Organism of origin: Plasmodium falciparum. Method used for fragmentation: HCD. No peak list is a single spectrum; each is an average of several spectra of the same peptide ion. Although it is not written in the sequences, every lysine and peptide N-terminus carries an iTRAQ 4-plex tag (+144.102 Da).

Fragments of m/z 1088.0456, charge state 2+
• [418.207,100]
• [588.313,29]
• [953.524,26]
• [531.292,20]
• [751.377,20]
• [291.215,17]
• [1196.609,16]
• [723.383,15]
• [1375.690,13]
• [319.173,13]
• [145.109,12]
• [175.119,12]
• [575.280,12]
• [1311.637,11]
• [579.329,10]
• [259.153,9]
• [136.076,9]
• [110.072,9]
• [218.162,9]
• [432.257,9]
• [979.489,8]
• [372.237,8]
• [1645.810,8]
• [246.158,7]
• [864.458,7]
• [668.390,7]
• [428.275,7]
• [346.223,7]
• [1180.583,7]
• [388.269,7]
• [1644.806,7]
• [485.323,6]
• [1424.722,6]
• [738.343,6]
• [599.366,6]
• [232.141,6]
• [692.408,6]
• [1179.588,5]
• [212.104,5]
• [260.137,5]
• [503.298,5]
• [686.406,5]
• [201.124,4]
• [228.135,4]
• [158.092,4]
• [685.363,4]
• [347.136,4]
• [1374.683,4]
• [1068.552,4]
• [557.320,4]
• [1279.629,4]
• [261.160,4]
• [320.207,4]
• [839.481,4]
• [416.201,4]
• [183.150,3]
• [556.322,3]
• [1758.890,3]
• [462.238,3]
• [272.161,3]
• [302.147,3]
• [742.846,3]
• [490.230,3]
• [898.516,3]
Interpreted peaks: 136.08: Imm-Y; 145.11: cleaved tag; 158.09: y1-NH3+; 175.12: y1+; 201.12: int IS; 218.16: a1+; 232.14: y2+; 246.16: b1+; 261.16: int FL; 302.15: y3-NH3+; 319.17: y3+; 418.21: b3+; 432.26: y4+; 490.23: int DNFL; 503.30: a4+; 531.29: b4+; 579.33: y5+; 588.31: b5+; 692.41: y6+; 723.38: a6+; 751.38: b6+; 839.48: y7+; 864.46: b7+; 953.52: y8+; 979.49: b8+; 1068.55: y9+; 1179.59: y10-NH3+; 1180.58: y10-NH3+ isotope; 1196.61: y10+; 1311.64: y11+; 1424.72: y12+; 1644.81: y14+; 1645.81: y14+ isotope
Sequences that fit:
1) TGDIGYIDQDNFLFISGR, probability 99%
Monoisotopic mass: 2174.0766 Da | Bonds covered: 16 of 17 | Order not fixed by the main ion series: G2-D3